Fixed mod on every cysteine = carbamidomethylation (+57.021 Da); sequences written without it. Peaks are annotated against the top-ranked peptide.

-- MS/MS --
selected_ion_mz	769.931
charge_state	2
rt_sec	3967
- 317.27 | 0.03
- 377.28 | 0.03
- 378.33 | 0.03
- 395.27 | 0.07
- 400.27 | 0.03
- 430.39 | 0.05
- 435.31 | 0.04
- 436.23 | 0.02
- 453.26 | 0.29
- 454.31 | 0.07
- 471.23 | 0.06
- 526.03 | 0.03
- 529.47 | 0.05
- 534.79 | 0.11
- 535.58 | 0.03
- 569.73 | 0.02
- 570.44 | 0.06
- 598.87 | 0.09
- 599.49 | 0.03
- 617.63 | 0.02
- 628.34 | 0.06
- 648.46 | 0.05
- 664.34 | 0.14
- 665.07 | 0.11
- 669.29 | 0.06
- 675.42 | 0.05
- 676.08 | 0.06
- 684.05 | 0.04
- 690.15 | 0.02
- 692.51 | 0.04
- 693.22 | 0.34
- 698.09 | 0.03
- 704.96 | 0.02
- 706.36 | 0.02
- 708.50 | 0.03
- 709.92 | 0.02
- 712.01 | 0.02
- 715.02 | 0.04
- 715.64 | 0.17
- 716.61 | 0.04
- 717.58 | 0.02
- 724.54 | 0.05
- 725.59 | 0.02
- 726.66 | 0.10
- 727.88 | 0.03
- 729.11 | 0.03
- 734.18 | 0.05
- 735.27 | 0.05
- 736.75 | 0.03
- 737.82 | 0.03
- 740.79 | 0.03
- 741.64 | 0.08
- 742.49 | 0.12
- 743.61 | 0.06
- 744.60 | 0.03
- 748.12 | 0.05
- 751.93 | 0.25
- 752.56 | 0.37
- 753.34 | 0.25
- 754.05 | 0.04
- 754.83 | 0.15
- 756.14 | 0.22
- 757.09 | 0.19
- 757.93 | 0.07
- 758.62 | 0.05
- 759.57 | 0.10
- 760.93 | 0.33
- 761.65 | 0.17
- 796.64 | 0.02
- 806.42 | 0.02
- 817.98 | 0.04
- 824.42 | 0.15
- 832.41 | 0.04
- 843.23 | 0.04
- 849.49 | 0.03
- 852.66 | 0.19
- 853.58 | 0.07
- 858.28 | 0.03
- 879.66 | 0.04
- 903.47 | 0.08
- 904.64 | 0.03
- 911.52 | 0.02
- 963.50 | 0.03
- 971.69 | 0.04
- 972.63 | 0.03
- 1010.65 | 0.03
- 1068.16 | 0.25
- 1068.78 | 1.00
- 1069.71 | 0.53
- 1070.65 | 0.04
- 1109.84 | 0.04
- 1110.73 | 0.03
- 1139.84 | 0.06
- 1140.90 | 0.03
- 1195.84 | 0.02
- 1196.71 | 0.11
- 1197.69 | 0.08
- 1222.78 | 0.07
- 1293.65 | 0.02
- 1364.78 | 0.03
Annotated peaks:
y9	971.69
y10 +P	1068.78
y10^2	534.79
y12 +GA	1196.71
y12^2	598.87
y13^2 +M	664.34
y14^2 +G	693.22
y15^2 +P	741.64
b5	400.27
b6 +A	471.23
b6-18	453.26
parent-18^2	760.93
b6-18 M+1	454.31
y10 M+1	1069.71
y12 M+1	1197.69
Candidate: GPGMGAPLHSVVIAAR[+6.0201], 99%
Monoisotopic mass: 1537.8494 Da
Share of listed intensity explained: 38%
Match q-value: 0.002
Protein: tRNA N6-adenosine threonylcarbamoyltransferase (KAE1, P36132)
Position in protein: 111-126
Taxon: Saccharomyces cerevisiae

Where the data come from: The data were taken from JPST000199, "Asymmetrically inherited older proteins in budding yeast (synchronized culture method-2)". The sample was obtained from Saccharomyces cerevisiae. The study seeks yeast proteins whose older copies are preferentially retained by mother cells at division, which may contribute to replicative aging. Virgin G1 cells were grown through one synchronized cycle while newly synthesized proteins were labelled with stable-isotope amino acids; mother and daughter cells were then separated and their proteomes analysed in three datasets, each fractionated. Sample conditions: run type: fraction series; material: daughter cells; time: one synchronized cell cycle from virgin G1 cells; fraction: 24. Protease for the digest: trypsin. Instrument = LTQ Orbitrap. Fragments were measured at unit resolution, so match them within 0.5 m/z.